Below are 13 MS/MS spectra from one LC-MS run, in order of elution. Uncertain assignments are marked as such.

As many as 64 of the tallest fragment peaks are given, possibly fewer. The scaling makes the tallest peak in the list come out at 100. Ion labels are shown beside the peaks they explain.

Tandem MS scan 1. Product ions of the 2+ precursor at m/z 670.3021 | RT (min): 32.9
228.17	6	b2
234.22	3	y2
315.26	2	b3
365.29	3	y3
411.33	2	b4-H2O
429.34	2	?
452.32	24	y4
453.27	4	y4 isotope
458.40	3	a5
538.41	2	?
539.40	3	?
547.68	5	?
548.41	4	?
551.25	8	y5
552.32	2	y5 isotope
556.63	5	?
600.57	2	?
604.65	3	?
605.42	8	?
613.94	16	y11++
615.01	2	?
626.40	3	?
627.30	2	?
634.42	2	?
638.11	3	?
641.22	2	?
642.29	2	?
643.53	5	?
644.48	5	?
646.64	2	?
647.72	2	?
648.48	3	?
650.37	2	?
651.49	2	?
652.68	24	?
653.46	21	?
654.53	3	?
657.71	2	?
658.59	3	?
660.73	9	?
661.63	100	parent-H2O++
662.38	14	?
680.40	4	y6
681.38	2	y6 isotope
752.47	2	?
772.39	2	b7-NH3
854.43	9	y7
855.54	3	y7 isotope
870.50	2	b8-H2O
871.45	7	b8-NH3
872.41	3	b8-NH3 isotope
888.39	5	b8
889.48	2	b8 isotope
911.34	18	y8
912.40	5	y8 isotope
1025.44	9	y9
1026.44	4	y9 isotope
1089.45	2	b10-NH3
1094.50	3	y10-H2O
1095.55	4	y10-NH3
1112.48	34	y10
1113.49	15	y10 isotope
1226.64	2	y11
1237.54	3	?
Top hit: INSNGC(+71.04)EVSMSK (90%)
Mass error: -0.8 ppm
Bonds covered: 10 of 11
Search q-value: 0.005
Residues whose order the peaks leave open: S11-K12

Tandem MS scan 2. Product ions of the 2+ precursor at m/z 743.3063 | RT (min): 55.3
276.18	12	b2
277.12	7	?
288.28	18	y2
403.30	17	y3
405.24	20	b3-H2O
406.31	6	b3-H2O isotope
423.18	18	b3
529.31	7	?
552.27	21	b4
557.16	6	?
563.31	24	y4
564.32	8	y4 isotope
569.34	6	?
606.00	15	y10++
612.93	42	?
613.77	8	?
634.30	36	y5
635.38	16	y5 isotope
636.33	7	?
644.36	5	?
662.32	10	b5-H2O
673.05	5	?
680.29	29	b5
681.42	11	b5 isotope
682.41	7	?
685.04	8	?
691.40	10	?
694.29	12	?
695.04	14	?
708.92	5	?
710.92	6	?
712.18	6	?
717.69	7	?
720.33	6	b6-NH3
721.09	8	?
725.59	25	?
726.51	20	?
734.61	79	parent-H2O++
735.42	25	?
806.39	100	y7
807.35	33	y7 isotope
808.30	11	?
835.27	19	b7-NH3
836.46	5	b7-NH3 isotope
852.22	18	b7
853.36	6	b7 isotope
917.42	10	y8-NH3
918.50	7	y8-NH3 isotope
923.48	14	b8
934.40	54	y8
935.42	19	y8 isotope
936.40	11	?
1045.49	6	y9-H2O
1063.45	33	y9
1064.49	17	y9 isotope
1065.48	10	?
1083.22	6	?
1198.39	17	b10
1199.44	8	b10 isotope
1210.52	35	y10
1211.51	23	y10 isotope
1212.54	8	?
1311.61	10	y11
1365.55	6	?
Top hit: C(+71.04)TFEQGDAC(+57.02)DLR (70%)

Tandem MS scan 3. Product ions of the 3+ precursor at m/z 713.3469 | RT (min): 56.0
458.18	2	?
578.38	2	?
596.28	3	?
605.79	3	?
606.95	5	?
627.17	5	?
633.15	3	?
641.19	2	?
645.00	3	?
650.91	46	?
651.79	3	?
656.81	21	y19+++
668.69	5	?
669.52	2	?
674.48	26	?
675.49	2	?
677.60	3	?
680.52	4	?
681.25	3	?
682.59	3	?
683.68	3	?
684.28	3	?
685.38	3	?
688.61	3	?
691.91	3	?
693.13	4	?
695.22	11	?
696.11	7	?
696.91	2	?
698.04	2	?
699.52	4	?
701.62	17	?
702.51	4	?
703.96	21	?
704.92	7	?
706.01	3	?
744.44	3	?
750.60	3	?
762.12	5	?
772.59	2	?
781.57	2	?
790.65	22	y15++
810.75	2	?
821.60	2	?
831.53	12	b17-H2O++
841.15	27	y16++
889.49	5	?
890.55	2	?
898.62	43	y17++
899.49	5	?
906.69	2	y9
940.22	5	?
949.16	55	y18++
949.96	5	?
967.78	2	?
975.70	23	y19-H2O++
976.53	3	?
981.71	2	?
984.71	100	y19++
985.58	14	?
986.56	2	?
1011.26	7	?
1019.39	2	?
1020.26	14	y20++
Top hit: VAATDTGC(+71.04)VDVESGSESALKK (55%)

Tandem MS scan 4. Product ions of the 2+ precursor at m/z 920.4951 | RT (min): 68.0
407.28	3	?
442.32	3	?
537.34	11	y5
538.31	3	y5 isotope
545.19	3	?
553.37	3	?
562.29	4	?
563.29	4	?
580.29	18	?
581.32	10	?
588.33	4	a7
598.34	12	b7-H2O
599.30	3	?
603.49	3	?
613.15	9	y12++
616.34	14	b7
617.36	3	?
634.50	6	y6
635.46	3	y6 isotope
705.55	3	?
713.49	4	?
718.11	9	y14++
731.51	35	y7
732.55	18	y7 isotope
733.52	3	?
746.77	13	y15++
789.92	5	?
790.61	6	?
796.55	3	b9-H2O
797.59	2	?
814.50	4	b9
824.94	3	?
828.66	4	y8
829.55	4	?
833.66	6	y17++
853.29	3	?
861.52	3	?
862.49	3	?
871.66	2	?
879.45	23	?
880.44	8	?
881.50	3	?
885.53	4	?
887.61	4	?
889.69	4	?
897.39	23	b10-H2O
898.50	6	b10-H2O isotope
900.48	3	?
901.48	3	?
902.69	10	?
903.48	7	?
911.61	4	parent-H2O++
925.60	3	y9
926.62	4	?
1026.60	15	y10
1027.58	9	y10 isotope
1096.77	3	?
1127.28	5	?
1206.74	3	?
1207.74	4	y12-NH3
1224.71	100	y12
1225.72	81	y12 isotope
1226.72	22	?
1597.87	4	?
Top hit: SSSSGPIPTTPPPPPPVPK (99%)
Mass error: -1.2 ppm
Bonds covered: 10 of 18
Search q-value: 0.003
Residues whose order the peaks leave open: P6-I7, P8-T9, P15-K19

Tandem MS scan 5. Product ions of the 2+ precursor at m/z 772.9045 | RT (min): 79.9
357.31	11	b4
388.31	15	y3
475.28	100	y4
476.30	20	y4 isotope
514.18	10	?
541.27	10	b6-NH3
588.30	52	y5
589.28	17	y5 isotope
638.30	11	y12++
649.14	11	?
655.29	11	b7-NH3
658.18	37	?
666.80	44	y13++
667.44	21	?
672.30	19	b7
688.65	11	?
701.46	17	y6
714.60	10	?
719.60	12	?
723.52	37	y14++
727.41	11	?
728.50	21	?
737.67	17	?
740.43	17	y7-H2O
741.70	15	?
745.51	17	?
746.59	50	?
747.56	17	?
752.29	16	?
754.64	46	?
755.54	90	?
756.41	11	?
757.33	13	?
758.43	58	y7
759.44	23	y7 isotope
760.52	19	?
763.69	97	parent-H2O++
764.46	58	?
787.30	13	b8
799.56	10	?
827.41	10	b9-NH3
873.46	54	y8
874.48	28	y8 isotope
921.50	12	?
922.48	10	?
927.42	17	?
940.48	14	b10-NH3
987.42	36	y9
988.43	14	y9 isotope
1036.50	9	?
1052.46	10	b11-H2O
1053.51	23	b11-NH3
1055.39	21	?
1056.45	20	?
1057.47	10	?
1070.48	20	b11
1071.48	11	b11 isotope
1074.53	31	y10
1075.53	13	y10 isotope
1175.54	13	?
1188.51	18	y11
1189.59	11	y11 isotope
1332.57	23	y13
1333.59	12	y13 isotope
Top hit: VLGSNSNN(+0.98)GLLSNVR (99%)
Mass error: -0.6 ppm
Bonds covered: 12 of 14
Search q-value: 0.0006
Residues whose order the peaks leave open: N13-R15

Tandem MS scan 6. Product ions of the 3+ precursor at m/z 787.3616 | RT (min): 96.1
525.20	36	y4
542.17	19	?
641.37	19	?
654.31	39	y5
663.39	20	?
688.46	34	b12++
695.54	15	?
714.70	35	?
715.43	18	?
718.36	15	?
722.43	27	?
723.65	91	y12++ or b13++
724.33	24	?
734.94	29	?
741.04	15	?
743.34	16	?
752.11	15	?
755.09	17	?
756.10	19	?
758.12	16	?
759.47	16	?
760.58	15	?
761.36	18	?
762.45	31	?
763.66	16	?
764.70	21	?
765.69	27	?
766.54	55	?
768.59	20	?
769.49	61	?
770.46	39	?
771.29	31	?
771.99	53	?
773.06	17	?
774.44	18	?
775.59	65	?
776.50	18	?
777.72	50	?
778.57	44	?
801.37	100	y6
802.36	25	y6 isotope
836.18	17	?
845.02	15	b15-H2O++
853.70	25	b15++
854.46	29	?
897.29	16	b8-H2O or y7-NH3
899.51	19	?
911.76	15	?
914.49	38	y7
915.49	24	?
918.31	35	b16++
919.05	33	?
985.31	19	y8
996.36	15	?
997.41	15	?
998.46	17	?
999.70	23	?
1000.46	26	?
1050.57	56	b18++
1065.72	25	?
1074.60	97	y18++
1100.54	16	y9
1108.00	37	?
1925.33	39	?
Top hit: VLN(+0.98)SNKEEESEDAIFEYTNK (50%); alternatively VLNSN(+0.98)KEEESEDAIFEYTNK (40%)
These differ only in where the modification sits.

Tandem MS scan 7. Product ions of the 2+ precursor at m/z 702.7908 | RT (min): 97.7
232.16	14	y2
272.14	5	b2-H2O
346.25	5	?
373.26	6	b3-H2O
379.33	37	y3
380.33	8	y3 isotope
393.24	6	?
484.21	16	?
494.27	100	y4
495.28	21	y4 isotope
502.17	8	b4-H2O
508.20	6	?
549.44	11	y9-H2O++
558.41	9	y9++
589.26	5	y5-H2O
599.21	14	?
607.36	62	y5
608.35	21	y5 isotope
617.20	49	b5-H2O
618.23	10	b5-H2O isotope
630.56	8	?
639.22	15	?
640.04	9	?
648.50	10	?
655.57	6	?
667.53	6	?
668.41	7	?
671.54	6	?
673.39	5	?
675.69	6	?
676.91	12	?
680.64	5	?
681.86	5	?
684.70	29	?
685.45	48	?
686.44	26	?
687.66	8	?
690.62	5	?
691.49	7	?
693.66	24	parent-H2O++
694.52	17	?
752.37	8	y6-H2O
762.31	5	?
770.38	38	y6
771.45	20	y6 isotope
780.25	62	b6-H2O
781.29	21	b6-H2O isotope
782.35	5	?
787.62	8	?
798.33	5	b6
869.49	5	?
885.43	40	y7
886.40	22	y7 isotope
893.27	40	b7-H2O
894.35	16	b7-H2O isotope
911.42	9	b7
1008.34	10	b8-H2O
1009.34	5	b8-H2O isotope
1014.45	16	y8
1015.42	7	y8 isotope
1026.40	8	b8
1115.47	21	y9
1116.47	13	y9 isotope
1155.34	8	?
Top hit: EC(+57.02)TEDYLDFGR (99%)
Mass error: +0.5 ppm
Bonds covered: 8 of 10
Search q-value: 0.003
Residues whose order the peaks leave open: E1-C2, G10-R11

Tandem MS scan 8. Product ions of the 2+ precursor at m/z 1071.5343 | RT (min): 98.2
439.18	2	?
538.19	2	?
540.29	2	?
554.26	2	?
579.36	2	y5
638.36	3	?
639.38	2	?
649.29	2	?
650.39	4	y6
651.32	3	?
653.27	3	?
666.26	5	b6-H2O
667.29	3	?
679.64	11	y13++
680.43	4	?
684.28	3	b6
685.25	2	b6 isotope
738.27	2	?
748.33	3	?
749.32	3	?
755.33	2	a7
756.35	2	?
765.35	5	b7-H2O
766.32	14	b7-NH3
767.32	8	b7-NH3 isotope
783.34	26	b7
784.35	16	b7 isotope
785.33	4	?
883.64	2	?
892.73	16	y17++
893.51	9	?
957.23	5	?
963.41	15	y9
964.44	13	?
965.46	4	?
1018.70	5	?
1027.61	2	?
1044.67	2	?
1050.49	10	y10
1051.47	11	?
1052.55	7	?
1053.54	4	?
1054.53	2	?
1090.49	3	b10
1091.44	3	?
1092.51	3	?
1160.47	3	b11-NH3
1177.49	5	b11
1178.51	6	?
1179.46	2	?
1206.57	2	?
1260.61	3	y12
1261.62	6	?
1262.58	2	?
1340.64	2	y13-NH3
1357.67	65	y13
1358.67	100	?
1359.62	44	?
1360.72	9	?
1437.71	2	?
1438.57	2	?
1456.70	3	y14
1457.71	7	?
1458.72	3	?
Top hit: LNEPDDVPPLSPSEAGAIYR via the M+2 peak (90%)
Bonds covered: 8 of 19
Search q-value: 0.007
Residues whose order the peaks leave open: L1-E3, P4-D6, P9-L10, P12-E14, G16-R20

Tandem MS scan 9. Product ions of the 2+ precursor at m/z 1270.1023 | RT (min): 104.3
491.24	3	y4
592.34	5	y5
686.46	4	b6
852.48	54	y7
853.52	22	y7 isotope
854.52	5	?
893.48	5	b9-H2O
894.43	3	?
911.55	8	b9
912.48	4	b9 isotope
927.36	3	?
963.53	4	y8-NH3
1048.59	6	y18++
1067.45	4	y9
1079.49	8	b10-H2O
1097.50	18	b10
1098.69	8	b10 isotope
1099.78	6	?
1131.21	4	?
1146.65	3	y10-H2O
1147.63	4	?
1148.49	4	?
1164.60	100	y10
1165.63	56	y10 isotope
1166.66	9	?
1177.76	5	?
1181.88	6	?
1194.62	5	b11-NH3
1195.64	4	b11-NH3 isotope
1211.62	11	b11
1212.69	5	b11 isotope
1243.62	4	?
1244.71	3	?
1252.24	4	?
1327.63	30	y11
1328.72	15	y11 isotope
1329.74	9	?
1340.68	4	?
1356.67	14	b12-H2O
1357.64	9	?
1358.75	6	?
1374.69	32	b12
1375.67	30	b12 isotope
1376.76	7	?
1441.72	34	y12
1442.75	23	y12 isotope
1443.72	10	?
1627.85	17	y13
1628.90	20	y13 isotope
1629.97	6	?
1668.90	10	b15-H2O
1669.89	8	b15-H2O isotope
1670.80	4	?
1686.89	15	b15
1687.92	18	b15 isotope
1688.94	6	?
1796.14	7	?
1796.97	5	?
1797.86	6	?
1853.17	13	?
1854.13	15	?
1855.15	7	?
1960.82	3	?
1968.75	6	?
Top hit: IIDTQDGPAWNYPSQPYTC(+57.02)AIK via the M+1 peak (95%)
Bonds covered: 10 of 21
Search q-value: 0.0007
Residues whose order the peaks leave open: I1-T4, Q5-D6, G7-A9, S14-Q15, P16-Y17, C19-K22

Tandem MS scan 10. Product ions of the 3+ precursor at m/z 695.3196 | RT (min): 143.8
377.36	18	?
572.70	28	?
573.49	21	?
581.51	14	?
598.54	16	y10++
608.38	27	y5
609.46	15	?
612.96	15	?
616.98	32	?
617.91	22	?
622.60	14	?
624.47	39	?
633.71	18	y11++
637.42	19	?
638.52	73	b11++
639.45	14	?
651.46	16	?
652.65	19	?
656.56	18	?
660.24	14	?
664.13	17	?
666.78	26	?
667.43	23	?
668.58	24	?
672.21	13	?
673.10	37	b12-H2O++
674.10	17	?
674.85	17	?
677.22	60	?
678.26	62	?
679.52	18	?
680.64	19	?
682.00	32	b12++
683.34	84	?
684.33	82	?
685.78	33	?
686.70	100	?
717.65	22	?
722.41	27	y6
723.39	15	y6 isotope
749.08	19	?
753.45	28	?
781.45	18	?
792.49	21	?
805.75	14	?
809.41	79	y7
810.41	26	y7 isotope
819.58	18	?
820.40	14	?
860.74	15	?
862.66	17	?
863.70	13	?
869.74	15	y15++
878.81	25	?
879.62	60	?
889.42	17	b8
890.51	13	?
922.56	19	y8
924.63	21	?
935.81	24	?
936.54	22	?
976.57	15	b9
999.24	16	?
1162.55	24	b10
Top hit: AFQDQDLASWLSNN(+0.98)GNFR (65%); alternatively AFQDQDLASWLSNNGN(+0.98)FR (5%)
These differ only in where the modification sits.

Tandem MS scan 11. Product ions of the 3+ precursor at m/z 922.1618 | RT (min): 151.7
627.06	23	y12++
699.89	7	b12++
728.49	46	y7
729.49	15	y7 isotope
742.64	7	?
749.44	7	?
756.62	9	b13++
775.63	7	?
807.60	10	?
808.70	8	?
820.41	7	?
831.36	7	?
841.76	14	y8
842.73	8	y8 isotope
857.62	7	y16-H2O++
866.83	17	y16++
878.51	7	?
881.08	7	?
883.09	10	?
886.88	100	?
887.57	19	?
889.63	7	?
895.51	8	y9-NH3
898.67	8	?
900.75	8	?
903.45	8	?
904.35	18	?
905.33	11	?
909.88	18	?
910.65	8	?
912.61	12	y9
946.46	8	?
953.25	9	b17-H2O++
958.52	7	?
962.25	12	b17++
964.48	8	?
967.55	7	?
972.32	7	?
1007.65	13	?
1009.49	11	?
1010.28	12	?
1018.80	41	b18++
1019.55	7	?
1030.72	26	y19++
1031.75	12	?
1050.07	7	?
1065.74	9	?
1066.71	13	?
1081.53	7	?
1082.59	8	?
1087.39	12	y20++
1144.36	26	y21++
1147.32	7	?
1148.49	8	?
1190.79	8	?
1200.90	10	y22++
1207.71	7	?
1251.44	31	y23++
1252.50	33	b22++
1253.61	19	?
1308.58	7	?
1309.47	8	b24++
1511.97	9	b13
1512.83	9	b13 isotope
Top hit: VYTINLSQLTQHIPQDALPEQLGGK via the M+1 peak (95%)
Bonds covered: 13 of 24
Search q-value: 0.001
Source protein: Tyrosine-protein phosphatase non-receptor type 9 (A0A8W8IAE0)
Residues whose order the peaks leave open: V1-Y2, S7-L9, T10-H12, P14-D16, P19-L22

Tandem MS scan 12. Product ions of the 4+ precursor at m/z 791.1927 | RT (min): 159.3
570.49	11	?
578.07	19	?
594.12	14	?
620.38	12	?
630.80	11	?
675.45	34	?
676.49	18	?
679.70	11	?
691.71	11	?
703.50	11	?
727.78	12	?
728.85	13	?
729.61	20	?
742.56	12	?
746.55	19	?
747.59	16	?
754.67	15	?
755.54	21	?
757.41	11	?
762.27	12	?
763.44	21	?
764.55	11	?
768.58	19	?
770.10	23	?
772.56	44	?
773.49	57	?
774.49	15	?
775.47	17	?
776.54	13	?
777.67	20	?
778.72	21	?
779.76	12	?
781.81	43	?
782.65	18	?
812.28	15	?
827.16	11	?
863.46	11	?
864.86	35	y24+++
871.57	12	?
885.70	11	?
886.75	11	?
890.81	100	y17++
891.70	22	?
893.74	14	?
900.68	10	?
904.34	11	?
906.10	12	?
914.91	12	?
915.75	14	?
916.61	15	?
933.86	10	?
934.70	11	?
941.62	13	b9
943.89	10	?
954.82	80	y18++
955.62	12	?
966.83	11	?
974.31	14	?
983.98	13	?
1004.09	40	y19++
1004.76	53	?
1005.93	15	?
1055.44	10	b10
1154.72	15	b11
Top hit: GAITNILEENVVQPLLVSTSAIHLATETVK via the M+1 peak (90%)
Bonds covered: 6 of 29
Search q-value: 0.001
Residues whose order the peaks leave open: G1-I6, L7-E9, P14-K30

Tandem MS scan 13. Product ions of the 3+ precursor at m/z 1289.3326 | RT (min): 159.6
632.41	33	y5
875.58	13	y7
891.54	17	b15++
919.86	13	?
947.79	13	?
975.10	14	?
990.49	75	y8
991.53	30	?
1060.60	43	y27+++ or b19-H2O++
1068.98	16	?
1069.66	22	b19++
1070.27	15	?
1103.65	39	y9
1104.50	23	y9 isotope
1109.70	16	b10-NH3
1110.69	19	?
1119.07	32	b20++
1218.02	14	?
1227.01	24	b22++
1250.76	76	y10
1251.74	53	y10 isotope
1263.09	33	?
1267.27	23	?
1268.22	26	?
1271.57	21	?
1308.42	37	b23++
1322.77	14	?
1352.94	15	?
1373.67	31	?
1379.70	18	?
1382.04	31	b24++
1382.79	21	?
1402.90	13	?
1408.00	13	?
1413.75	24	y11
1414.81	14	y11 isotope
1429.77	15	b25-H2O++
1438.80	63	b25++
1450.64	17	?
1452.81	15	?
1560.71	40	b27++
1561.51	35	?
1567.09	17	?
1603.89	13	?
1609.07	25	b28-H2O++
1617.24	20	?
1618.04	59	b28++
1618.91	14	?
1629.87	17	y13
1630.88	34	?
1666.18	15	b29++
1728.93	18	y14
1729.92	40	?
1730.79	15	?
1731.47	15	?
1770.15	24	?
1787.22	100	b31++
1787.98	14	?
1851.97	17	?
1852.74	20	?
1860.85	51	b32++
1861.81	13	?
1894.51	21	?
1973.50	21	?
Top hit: TN(+0.98)IPFLLNVLQHDQFLSGVVDTYFIDENPQLFK (45%); alternatively TNIPFLLN(+0.98)VLQHDQFLSGVVDTYFIDENPQLFK (30%); alternatively TNIPFLLNVLQ(+0.98)HDQFLSGVVDTYFIDENPQLFK (10%); alternatively TNIPFLLNVLQHDQ(+0.98)FLSGVVDTYFIDENPQLFK (5%)
These differ only in where the modification sits.

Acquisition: The biological source of the sample is Magallana gigas. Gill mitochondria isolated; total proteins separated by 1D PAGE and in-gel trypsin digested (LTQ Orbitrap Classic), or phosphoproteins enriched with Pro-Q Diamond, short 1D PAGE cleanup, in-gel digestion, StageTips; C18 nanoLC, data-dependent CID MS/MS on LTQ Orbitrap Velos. Sample conditions: material: gill mitochondria; extract: phosphoprotein-enriched mitochondrial proteins. For digestion, trypsin was used. Peptide fragmentation: CID. Fragments were measured at unit resolution, so match them within 0.5 m/z.